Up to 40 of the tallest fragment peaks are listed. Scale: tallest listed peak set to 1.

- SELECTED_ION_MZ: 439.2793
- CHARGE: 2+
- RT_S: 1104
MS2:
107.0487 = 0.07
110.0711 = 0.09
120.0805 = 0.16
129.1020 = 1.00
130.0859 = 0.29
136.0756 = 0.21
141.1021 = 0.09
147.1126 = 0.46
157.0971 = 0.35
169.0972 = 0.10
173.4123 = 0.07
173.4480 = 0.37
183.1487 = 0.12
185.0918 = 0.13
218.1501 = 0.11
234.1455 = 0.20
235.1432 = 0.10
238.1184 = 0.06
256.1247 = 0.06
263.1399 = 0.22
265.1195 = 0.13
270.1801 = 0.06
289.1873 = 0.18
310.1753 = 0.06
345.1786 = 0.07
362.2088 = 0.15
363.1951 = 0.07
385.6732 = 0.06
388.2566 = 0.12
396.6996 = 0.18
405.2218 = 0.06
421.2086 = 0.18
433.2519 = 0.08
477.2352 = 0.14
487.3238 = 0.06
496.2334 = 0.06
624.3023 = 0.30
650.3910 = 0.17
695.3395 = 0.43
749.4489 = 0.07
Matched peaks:
- 147.1126: y1 +K
- 218.1501: y2 +A
- 289.1873: y3 +A
- 388.2566: y4 +V
- 487.3238: y5 +V
- 650.3910: y6 +Y
- 749.4489: y7 +V
- 129.1020: y1-H2O
- 130.0859: y1-NH3
- 270.1801: int VVA
- 362.2088: int VYV
- 136.0756: imm(Y)
Rank 1: KVYVVAAK
Est. probability: 0.99
Modifications: none
Bond coverage: 7 of 7
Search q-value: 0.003
Source protein: Acetyl-CoA C-acetyltransferase (atoB, D5RE94)
Observed mass: 876.544 Da
Peptide ends: one end was not made by the enzyme
Residues whose order the peaks leave open: none

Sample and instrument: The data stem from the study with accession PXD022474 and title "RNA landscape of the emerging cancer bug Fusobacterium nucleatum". The biological material was derived from Fusobacterium nucleatum subsp. nucleatum ATCC 23726. Digestion: trypsin. Run on Orbitrap Fusion, fragmented with HCD.